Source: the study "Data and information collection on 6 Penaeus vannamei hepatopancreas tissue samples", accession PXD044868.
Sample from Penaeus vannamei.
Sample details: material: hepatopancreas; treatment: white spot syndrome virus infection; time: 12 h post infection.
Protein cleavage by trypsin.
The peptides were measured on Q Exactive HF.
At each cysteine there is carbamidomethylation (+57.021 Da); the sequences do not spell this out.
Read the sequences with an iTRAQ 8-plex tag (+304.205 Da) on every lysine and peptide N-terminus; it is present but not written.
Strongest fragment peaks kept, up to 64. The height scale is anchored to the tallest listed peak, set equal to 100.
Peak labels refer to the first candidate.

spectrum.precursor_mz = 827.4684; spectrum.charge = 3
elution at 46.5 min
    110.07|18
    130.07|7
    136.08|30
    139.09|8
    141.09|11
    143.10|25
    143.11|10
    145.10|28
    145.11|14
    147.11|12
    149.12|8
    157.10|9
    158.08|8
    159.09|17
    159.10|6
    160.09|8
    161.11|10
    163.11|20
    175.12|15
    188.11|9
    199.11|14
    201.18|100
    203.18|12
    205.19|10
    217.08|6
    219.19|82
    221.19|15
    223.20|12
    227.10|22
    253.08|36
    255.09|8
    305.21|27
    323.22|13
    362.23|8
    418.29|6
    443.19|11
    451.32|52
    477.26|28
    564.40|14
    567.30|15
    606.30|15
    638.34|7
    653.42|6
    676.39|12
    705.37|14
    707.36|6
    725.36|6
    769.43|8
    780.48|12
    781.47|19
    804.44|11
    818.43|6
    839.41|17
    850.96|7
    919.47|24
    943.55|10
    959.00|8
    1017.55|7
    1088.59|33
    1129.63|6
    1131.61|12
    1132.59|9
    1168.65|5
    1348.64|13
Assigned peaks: 451.32 y1, 564.40 y2, 780.48 y4, 943.55 y5, 1129.63 y6, 781.47 y7++, 362.23 b1, 477.26 b2, 606.30 b3, 705.37 b4, 804.44 b5, 919.47 b6, 676.39 b7++, 769.43 b8++, 850.96 b9++, 959.00 b11++, 136.08 Y immonium, 159.09 W immonium
Leading candidate: GDEVVDKWYSEIK
Probability correct: 99%
Next best: none
Modified residues: only the fixed ones
Precursor mass error: +4.3 ppm
Intensity explained: 28%
Cleavages seen: 11 of 12
From protein: Golgi-associated plant pathogenesis-related protein 1 (C7M84_010537, A0A423T3R5)
Location: 44-56
Species: Penaeus vannamei
Neutral mass: 2479.383 Da
Residues the ladder does not order: S10-E11